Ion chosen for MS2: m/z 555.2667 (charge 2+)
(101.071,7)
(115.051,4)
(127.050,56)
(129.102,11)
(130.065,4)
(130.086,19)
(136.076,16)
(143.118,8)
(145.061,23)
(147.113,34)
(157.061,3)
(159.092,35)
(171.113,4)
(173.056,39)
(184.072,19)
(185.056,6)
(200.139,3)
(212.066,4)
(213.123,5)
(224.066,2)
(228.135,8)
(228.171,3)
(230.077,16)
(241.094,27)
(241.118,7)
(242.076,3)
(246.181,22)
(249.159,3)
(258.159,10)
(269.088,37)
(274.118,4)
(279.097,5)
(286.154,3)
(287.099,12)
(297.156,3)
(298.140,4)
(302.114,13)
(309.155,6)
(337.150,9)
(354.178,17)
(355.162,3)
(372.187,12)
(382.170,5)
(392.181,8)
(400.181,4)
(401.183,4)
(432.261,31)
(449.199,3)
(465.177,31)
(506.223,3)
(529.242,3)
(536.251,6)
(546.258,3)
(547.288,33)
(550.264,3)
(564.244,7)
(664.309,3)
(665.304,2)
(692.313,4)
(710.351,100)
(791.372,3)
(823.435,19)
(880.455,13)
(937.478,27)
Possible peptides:
#1 GDGGLYDWVK (99%)
PTMs: none | Chemical formula: C51H72N12O16 | Monoisotopic mass: 1108.5189 Da | Precursor error: -0.1 ppm | Explained intensity: 74% | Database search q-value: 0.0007 | Stretches of unproven order: G1-D2
Fragment assignments:
* 115.051 = int(GG)
* 129.102 = y1-H2O
* 130.086 = y1-NH3
* 136.076 = imm. Y
* 143.118 = int(GL-CO)
* 145.061 = a2
* 147.113 = y1
* 159.092 = imm. W
* 171.113 = int(GL)
* 173.056 = b2
* 212.066 = b3-H2O
* 228.135 = int(GGL)
* 228.171 = y2-H2O
* 230.077 = b3
* 246.181 = y2
* 258.159 = int(WV-CO)
* 269.088 = b4-H2O
* 274.118 = int(DW-CO)
* 279.097 = int(YD)
* 286.154 = int(WV)
* 287.099 = b4
* 302.114 = int(DW)
* 372.187 = a5
* 382.170 = b5-H2O
* 392.181 = int(LYD)
* 400.181 = b5
* 401.183 = int(DWV)
* 432.261 = y3
* 465.177 = int(YDW)
* 546.258 = p-H2O++
* 547.288 = y4
* 564.244 = int(YDWV)
* 710.351 = y5
* 823.435 = y6
* 880.455 = y7
* 937.478 = y8

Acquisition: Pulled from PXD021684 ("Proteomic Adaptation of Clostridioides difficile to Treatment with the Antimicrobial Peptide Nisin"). The material is from Clostridioides difficile 630. Experimental condition: strain: 630Δerm; genotype: wild type; material: cells; medium: brain heart infusion; treatment: none (control, before nisin); time: 0 min; extract: membrane fraction; method: Q Exactive, top10 DDA. The digest was prepared with trypsin. MS/MS fragmentation: HCD.